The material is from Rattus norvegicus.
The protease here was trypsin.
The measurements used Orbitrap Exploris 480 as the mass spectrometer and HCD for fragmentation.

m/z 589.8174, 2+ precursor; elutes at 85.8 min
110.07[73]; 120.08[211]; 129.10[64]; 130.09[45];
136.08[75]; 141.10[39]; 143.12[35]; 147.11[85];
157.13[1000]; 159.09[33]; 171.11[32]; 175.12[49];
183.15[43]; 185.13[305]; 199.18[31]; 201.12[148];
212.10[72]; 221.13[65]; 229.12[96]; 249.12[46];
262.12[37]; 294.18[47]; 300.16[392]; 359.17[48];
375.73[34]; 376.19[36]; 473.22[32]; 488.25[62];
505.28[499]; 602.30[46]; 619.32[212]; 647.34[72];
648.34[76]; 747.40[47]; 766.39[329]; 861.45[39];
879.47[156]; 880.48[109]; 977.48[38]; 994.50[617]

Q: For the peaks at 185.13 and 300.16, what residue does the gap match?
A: Difference 115.03, in line with aspartate (D) (residue mass 115.03).

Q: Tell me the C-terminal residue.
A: Residue: lysine (K).

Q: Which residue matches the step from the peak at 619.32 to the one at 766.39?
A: Between the peaks lies a gap of 147.07, matching phenylalanine (F), for which the residue mass is 147.07.

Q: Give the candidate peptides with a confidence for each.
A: AIDLFNPNFK (99%)

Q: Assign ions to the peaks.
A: 147.11 y1, 294.18 y2, 505.28 y4, 619.32 y5, 766.39 y6, 879.47 y7, 994.50 y8, 185.13 b2, 300.16 b3, 129.10 y1-H2O, 130.09 y1-NH3, 488.25 y4-NH3, 602.30 y5-NH3, 977.48 y8-NH3, 157.13 a2, 201.12 int(ID-CO), 212.10 int(NP), 229.12 int(ID), 262.12 int(FN), 359.17 int(FNP), 376.19 int(DLF), 120.08 imm(F)